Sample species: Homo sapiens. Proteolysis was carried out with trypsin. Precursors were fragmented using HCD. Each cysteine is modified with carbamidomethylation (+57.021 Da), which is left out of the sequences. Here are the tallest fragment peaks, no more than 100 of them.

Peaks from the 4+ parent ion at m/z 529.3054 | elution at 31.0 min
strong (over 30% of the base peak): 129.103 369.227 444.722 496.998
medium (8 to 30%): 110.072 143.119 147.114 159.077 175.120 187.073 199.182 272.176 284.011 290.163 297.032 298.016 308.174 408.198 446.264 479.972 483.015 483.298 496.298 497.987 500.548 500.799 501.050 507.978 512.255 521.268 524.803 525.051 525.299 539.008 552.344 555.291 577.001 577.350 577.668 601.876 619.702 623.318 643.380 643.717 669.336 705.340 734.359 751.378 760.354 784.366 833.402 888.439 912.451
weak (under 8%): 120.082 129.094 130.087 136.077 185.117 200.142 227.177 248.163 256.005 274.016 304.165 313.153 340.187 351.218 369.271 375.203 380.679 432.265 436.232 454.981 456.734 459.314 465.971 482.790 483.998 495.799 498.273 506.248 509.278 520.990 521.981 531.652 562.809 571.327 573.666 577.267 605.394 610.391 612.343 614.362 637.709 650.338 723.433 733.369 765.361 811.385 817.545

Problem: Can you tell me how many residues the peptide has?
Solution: Residue count: 19.

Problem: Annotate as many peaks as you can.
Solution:
175.120,y1 +R
272.176,y2 +P
369.227,y3 +P
185.117,y3²⁺
498.273,y4 +E
555.291,y5 +G
669.336,y6 +N
784.366,y7 +D
912.451,y8 +K
456.734,y8²⁺
562.809,y10²⁺ +LV
612.343,y11²⁺ +V
577.001,y15³⁺
619.702,y16³⁺ +K
643.380,y17³⁺ +A
482.790,y17⁴⁺
500.548,y18⁴⁺ +A
187.073,b2 +DA
340.187,b6²⁺
446.264,b8²⁺ +LV
495.799,b9²⁺ +V
552.344,b10²⁺ +L
601.876,b11²⁺ +V
723.433,b13²⁺ +KD
351.218,y3-H2O
159.077,a2
524.803,precursor-H2O⁴⁺
525.051,precursor-NH3⁴⁺
110.072,imm(H)
500.799,y18⁴⁺ isotope
501.050,y18⁴⁺ 2nd isotope
525.299,precursor-NH3⁴⁺ isotope
643.717,y17³⁺ isotope

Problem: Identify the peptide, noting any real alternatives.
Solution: DAAKHRLVVLVKDNGEPPR
Estimated probability: 99%
Close rivals: -